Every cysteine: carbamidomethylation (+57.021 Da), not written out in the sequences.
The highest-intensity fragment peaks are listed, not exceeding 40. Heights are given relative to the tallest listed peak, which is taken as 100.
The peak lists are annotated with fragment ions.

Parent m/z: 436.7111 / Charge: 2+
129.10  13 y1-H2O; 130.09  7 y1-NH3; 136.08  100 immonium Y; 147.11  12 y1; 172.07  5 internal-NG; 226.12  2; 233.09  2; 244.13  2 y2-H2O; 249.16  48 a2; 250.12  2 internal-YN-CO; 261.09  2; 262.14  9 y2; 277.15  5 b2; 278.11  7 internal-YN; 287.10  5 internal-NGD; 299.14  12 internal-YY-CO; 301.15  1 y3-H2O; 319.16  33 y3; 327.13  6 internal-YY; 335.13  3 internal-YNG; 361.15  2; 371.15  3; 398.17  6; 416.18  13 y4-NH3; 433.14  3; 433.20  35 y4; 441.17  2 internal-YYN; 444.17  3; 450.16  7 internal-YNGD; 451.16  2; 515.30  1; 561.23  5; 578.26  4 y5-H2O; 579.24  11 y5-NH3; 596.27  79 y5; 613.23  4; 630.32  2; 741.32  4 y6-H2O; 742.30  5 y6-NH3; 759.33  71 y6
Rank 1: IYYNGDK (secure, 99%)
PTMs: none
Bond coverage: 6 of 6
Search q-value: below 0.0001
Organism: Homo sapiens
Observed mass: 871.408 Da

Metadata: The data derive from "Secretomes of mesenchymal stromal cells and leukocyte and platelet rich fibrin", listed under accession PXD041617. The sample material stems from Homo sapiens. Experimental condition: material: L-PRF conditioned medium; extract: conditioned medium, 3 kDa ultrafiltration. The digesting enzyme was trypsin. Fragment spectra were generated by HCD and measured on LTQ Orbitrap Elite.